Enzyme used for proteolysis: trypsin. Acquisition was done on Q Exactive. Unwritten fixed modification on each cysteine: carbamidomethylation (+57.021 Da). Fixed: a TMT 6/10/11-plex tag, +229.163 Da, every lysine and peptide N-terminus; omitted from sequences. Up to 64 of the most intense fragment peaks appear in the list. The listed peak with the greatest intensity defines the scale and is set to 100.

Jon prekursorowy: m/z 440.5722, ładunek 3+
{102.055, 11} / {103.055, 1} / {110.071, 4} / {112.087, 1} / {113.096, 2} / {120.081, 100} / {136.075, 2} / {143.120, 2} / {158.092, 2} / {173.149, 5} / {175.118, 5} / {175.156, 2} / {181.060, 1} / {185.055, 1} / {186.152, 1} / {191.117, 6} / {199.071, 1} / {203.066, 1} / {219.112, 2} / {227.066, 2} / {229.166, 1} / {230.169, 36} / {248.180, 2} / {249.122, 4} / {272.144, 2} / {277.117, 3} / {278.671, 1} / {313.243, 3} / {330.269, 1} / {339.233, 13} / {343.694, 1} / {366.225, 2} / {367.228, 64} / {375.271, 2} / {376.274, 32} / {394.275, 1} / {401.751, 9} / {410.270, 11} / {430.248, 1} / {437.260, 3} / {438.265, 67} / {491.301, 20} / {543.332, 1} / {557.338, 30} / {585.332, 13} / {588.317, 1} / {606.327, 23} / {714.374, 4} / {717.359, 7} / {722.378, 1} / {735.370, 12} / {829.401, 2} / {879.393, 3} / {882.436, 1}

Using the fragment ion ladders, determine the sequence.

The precursor has m/z 440.5722 and charge 3+, which gives a neutral mass of 1318.695 Da.

In the y series, reading runs from the C-terminus and begins at water plus a proton (19.018):
y1 376.274: +357.256 = K(+229.16)
y2 491.301: +115.027 = D
y3 606.327: +115.026 = D
y4 735.370: +129.043 = E
y5 882.436: +147.066 = F
The gap from the last y ion to the whole peptide (MH+) is 437.27, which corresponds to possibly A + H, after taking off the terminal +229.16

Here is the b series, read from the N-terminus and starting from a proton (1.007):
b1 367.228: +366.221 = H with the terminal +229.16
b2 438.265: +71.037 = A
b3 585.332: +147.067 = F
b4 714.374: +129.042 = E
b5 829.401: +115.027 = D
Beyond the last b ion, up to the whole peptide (MH+, less water): 472.29 = possibly D + K(+229.16)

The spectrum matches HAFEDDK, whose calculated mass is 1318.692 Da.

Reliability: 0.99
Fragment annotation:
102.055 Imm-E
110.071 Imm-H
120.081 Imm-F
191.117 internal AF-CO
219.112 internal AF
230.169 intact tag
249.122 internal FE-CO
277.117 internal FE
339.233 a1
367.228 b1
376.274 y1
410.270 a2
438.265 b2
491.301 y2
557.338 a3
585.332 b3
588.317 y3-H2O
606.327 y3
714.374 b4
717.359 y4-H2O
735.370 y4
829.401 b5
882.436 y5